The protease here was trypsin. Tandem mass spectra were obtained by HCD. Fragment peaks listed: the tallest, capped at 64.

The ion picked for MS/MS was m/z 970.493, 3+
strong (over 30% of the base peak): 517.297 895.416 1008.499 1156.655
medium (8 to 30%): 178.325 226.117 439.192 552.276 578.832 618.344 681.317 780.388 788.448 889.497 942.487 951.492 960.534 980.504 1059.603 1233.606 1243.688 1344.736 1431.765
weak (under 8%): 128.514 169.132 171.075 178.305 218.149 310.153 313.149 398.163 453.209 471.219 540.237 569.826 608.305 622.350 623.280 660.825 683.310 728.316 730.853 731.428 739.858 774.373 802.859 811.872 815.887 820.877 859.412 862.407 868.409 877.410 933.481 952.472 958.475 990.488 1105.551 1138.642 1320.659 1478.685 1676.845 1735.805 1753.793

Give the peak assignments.
218.149  y2
517.297  y5
618.344  y6
731.428  y7
788.448  y8
889.497  y9
960.534  y10
1059.603  y11
1156.655  y12
578.832  y12 2+
1243.688  y13
622.350  y13 2+
1344.736  y14
1431.765  y15
951.492  y20 2+
310.153  b3
439.192  b4
552.276  b5
681.317  b6
780.388  b7
895.416  b8
1008.499  b9
1105.551  b10
1233.606  b11
660.825  b12 2+
739.858  b14 2+
877.410  b17 2+
1138.642  y12-H2O
569.826  y12-H2O 2+
942.487  y20-H2O 2+
990.488  b9-H2O
608.305  b11-H2O 2+
730.853  b14-H2O 2+
774.373  b15-H2O 2+
1735.805  b17-H2O
868.409  b17-H2O 2+
980.504  a9
226.117  int PQ
313.149  int PQS
471.219  int PQSGT

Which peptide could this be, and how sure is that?
TAHEIEVDLPQSGTSTSPVATGLTPTTAK, 0.99